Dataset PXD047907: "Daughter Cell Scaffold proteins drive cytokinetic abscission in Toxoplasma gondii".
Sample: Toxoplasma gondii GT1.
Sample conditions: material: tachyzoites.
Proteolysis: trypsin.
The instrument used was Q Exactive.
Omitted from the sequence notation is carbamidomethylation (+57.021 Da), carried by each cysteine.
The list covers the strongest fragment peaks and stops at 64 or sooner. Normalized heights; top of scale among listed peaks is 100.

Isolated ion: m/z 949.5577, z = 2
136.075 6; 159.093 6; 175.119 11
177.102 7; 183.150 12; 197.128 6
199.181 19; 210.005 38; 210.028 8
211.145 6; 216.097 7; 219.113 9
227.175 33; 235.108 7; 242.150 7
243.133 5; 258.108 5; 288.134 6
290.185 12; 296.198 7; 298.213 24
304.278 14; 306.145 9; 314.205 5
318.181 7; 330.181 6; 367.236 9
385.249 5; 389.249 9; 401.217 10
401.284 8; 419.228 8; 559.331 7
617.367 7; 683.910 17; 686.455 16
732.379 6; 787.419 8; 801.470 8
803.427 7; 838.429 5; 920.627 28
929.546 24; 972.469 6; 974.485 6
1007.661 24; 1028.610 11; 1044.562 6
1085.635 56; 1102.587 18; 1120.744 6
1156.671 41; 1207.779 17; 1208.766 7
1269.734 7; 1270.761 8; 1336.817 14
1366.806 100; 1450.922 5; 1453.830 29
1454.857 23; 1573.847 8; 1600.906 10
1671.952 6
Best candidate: LLAFSPLAGVQDTLALIR
Conf.: 99%
Alternative assignments: nothing close
Modifications: none; Error: -1.5 ppm; Protein match: Myosin J (TGGT1_257470, S7WF44); Protein positions: 2488-2505; Taxon: Toxoplasma gondii; Observed mass: 1897.101 Da; Residues whose order the peaks leave open: T13-A15
Peak assignments:
136.075 6 "none"; 159.093 6 "none"; 175.119 11 "y1"
177.102 7 "none"; 183.150 12 "internal-PL-CO"; 197.128 6 "none"
199.181 19 "a2"; 210.005 38 "none"; 210.028 8 "none"
211.145 6 "internal-PL"; 216.097 7 "none"; 219.113 9 "internal-AF"
227.175 33 "b2"; 235.108 7 "internal-FS"; 242.150 7 "internal-LAG"
243.133 5 "none"; 258.108 5 "none"; 288.134 6 "internal-AFS-H2O"
290.185 12 "none"; 296.198 7 "none"; 298.213 24 "b3"
304.278 14 "none"; 306.145 9 "internal-AFS"; 314.205 5 "none"
318.181 7 "none"; 330.181 6 "none"; 367.236 9 "none"
385.249 5 "none"; 389.249 9 "none"; 401.217 10 "none"
401.284 8 "y3"; 419.228 8 "internal-LAFS"; 559.331 7 "none"
617.367 7 "none"; 683.910 17 "y13++"; 686.455 16 "y6"
732.379 6 "none"; 787.419 8 "none"; 801.470 8 "y7"
803.427 7 "none"; 838.429 5 "none"; 920.627 28 "none"
929.546 24 "y8"; 972.469 6 "none"; 974.485 6 "none"
1007.661 24 "none"; 1028.610 11 "y9"; 1044.562 6 "none"
1085.635 56 "y10"; 1102.587 18 "none"; 1120.744 6 "none"
1156.671 41 "y11"; 1207.779 17 "none"; 1208.766 7 "none"
1269.734 7 "y12"; 1270.761 8 "none"; 1336.817 14 "none"
1366.806 100 "y13"; 1450.922 5 "none"; 1453.830 29 "y14"
1454.857 23 "none"; 1573.847 8 "none"; 1600.906 10 "y15"
1671.952 6 "y16"